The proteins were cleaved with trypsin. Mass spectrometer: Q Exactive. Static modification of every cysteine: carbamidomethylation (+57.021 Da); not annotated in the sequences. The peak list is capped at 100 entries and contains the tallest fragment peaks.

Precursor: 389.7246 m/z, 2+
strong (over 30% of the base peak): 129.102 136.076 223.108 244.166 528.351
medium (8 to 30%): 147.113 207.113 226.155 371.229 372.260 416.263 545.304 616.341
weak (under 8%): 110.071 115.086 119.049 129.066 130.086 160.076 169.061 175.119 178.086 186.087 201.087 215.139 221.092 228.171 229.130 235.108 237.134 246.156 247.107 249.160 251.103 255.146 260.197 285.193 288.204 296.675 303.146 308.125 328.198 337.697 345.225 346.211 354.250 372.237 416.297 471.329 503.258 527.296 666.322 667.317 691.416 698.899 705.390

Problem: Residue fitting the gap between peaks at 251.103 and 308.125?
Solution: The spacing of 57.022 matches glycine (G), whose residue mass is 57.021.

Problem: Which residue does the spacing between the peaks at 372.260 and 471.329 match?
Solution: The residue mass of valine (V) is 99.068, which matches the gap of 99.069.

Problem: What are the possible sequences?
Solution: SYGVKPK
Conf.: 99%

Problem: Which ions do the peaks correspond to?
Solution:
129.10	y1-H2O
130.09	y1-NH3
136.08	imm. Y
147.11	y1
221.09	int. YG
223.11	a2
226.16	y2-H2O
228.17	int. VK
244.17	y2
251.10	b2
285.19	int. GVK
308.13	b3
337.70	y6-NH3++
346.21	y6++
354.25	y3-H2O
372.26	y3
471.33	y4
528.35	y5
691.42	y6